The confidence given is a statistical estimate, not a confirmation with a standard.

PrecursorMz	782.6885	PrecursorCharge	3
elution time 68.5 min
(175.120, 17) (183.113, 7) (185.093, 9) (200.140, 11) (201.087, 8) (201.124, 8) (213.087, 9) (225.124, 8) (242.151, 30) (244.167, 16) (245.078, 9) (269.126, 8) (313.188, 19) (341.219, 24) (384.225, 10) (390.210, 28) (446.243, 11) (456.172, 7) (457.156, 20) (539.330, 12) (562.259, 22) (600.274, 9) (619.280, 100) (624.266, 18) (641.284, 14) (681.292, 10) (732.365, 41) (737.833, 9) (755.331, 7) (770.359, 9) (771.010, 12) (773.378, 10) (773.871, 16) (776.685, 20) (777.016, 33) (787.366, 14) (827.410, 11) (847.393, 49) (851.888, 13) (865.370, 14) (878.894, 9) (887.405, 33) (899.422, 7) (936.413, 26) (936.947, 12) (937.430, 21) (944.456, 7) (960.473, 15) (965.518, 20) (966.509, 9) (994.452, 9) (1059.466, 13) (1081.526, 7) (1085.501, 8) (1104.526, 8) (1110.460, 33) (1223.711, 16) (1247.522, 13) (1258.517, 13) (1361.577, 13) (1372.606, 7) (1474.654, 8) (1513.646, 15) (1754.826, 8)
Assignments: 175.120 y1; 213.087 b2-NH3; 456.172 b4-H2O; 457.156 b4-NH3; 624.266 y10++; 681.292 y11++; 737.833 y12++; 755.331 b7-H2O; 776.685 parent-H2O+++; 777.016 parent-NH3+++; 787.366 y13++; 851.888 y14++; 865.370 y7; 878.894 y15-NH3++; 887.405 y15++; 936.413 y8; 936.947 y16++; 994.452 y17++; 1081.526 b10-H2O; 1110.460 y9; 1247.522 y10; 1361.577 y11; 1474.654 y12
Match: QTEDVAEVLNHC[Propionamide]ASSNWSER
Est. probability: 0.90
Other possibilities: none in contention
Molecular formula: C96H148N30O37S; Calculated mass: 2345.0342 Da; Explained intensity: 34%; Bond coverage: 12 of 19; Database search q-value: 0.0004; Taxon: Homo sapiens; Precursor neutral mass: 2345.044 Da

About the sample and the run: Taxonomy: Homo sapiens. The digestion used trypsin. Fragment spectra were generated by HCD and measured on Q Exactive HF.